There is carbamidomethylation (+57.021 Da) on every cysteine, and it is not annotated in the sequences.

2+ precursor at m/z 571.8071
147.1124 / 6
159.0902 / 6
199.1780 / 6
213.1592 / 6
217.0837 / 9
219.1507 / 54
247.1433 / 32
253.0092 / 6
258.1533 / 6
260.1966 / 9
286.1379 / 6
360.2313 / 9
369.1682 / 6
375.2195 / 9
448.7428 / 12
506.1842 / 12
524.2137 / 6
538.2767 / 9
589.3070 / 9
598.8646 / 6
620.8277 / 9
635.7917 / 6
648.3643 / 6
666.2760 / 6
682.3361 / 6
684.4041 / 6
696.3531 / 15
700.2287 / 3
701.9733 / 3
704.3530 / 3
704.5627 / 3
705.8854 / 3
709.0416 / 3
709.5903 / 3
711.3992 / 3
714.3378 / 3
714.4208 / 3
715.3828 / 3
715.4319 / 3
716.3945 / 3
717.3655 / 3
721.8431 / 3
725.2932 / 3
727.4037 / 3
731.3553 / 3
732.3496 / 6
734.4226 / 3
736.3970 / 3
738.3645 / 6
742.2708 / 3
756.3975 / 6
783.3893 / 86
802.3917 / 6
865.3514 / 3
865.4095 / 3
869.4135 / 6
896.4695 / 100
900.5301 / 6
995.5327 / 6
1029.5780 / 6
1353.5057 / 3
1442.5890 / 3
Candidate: FVISGTYDLK
Confidence in the match: almost certain
Modifications: none; Theoretical neutral mass: 1141.6019 Da; Precursor mass error: -2.0 ppm; Bond coverage: 8 of 9; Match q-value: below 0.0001; Residues the ladder does not order: G5-T6
Marked peaks:
- 896.4695: y8
- 783.3893: y7
- 219.1507: a2
- 247.1433: b2
- 696.3531: y6
- 448.7428: y8^2
- 260.1966: y2
- 360.2313: b3
- 375.2195: y3
- 538.2767: y4
- 147.1124: y1
- 213.1592: internal VI
- 995.5327: y9
- 865.4095: b8-H2O

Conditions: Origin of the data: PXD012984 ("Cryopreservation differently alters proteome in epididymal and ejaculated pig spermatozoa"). The sample was taken from Sus scrofa domesticus. Sperm pellets extracted in urea/thiourea/CHAPS buffer, cleaned by 1D SDS-PAGE, in-gel trypsin digestion; nanoLC C18 180 min gradient on TripleTOF 5600, data-dependent acquisition for the spectral library and SWATH for quantification. Sample conditions: material: spermatozoa. The protease used was trypsin. Run on TripleTOF 5600.